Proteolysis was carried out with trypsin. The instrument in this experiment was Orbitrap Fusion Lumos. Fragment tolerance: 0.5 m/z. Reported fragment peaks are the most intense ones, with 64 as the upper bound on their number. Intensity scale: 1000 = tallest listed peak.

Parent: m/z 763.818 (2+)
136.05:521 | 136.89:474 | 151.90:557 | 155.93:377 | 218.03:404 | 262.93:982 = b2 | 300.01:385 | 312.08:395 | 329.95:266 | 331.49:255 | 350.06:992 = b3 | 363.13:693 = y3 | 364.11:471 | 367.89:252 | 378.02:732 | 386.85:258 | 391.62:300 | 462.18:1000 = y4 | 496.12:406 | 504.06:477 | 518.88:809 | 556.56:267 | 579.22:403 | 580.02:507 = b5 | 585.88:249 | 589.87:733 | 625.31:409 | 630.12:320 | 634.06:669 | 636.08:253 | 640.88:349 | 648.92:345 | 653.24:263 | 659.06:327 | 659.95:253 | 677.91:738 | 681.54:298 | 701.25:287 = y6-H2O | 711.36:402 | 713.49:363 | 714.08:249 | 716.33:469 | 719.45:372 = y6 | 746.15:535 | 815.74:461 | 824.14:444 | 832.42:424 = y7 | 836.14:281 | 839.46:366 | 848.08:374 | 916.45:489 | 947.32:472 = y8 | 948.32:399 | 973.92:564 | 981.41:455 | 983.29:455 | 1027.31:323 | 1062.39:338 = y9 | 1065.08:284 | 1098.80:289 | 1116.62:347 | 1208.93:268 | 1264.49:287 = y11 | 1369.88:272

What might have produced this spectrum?
M[Oxidation]DSDDDIEQVSTR - 99%

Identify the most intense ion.
m/z 462.18: y4, the last 4 residues (VSTR), charge 1+.